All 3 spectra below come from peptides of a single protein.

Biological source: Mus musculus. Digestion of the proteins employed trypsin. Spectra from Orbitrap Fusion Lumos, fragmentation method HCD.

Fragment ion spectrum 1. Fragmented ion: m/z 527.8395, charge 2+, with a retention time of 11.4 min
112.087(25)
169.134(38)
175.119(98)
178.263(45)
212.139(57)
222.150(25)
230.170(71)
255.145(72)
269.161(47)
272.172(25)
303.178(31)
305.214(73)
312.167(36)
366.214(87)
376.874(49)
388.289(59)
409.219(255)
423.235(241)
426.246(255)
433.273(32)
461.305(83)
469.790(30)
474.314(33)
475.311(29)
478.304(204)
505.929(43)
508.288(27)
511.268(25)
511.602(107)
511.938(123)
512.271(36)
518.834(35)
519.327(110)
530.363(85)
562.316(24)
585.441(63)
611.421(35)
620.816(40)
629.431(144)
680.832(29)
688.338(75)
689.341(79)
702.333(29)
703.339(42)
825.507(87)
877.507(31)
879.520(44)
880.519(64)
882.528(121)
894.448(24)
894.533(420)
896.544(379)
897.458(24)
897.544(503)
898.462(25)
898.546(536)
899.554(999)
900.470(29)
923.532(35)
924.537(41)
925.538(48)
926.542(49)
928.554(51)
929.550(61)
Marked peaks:
y1 +R 175.119
y2 +P 272.172
y4 +PG 426.246
y6 2+ +PK[TMTpro] 478.304
b3 +VPK[TMTpro] 629.431
y2-NH3 255.145
y3-NH3 312.167
y4-NH3 409.219
y6-NH3 2+ 469.790
b3-H2O 611.421
a2 169.134
parent-H2O 2+ 518.834
parent-NH3 2+ 519.327
Imm-R-NH3 112.087
intact tag 305.214
Leading candidate: VPK[TMTpro]PGPR (90%)

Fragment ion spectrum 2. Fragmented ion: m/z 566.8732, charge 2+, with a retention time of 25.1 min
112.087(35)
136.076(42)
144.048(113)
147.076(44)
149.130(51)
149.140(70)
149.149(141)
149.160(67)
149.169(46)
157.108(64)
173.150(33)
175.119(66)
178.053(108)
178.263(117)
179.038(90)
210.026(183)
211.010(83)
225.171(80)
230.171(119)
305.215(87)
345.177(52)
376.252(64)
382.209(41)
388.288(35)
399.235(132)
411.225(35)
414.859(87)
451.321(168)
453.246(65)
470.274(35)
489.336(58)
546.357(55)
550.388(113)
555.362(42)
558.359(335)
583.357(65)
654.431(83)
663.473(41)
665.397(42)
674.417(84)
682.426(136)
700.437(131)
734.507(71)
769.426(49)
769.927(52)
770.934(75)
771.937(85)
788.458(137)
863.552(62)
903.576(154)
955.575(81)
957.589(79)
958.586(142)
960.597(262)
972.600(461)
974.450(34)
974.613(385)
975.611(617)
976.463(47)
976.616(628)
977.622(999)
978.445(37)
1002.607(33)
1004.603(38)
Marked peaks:
y1 +K[TMTpro] 451.321
y2 +V 550.388
y3 +I 663.473
y4 +A 734.507
y5 +E 863.552
b3 +RIE 399.235
b4 +A 470.274
b5 +I 583.357
b6 +V 682.426
b3-NH3 382.209
b4-NH3 453.246
b6-NH3 665.397
a5 555.362
a6 654.431
parent-NH3 2+ 558.359
Imm-R-NH3 112.087
intact tag 305.215
Leading candidate: RIEAIVK[TMTpro] (98%)

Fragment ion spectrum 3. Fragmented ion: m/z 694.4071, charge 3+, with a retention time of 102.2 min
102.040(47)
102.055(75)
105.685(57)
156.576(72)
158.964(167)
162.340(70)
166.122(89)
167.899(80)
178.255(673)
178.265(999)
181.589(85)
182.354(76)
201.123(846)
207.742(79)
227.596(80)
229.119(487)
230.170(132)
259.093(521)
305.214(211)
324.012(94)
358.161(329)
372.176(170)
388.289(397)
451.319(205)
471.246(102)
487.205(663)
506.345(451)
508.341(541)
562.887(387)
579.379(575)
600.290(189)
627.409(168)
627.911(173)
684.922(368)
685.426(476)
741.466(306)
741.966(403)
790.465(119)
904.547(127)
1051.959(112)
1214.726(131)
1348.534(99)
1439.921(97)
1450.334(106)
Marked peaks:
y1 +K[TMTpro] 451.319
y2 +G 508.341
y3 +A 579.379
y4 2+ +K[TMTpro] 506.345
y5 2+ +L 562.887
y6 2+ +E 627.409
y7 2+ +D 684.922
y8 2+ +I 741.466
b2 +DI 229.119
b3 +E 358.161
b4 +E 487.205
b5 +I 600.290
a2 201.123
EE internal 259.093
IEE internal 372.176
EIID internal 471.246
DELK[TMTpro] internal 790.465
Imm-E 102.055
intact tag 305.214
y6 2+ 13C 627.911
y7 2+ 13C 685.426
y8 2+ 13C 741.966
Leading candidate: DIEEIIDELK[TMTpro]AGK[TMTpro] (99%)

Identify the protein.
NADH dehydrogenase [ubiquinone] flavoprotein 2, mitochondrial (Ndufv2, Q9D6J6).

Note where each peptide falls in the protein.
RIEAIVK (61-67), DIEEIIDELKAGK (199-211), VPKPGPR (212-218).

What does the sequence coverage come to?
The sequence coverage is 27 of 248 residues, equal to 11%.